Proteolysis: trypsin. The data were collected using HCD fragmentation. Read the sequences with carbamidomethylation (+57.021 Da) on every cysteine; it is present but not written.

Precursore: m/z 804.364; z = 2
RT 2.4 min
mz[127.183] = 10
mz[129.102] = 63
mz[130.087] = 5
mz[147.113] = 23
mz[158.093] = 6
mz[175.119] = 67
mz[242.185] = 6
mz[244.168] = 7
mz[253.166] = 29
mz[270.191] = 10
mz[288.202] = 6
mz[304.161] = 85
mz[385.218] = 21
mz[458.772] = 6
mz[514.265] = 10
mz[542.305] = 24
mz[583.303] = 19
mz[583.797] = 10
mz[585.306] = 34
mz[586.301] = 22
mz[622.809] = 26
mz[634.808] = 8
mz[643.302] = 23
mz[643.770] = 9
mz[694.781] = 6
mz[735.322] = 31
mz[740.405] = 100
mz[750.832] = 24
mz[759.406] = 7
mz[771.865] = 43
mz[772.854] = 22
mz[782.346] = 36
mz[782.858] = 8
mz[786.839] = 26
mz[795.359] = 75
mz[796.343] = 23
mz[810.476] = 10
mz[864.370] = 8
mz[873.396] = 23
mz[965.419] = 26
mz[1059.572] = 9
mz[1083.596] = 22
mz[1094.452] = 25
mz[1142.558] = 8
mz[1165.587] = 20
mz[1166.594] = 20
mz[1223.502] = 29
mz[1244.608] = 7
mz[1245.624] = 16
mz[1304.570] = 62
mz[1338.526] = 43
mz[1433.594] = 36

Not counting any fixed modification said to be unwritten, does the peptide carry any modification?
Nope.

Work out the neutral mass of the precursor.
(m/z − 1.00728) × 2 = 1606.713 Da.

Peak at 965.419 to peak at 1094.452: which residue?
The separation is 129.033, consistent with glutamate (E) at residue mass 129.043.

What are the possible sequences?
1) LRDEETESTNEER (99%)

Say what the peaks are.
[(304.161, "y2"), (795.359, "parent-H2O²⁺"), (175.119, "y1"), (1304.570, "b11"), (1338.526, "y11"), (1433.594, "b12"), (735.322, "y6"), (1223.502, "y10"), (253.166, "b2-NH3"), (965.419, "y8"), (1094.452, "y9"), (643.302, "b5"), (873.396, "b7"), (385.218, "b3"), (270.191, "b2"), (514.265, "b4"), (643.770, "b11-H2O²⁺"), (864.370, "y7"), (158.093, "y1-NH3")]

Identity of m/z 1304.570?
The peak at m/z 1304.570 belongs to b11, i.e. the first 11 residues (LRDEETESTNE), charge 1+.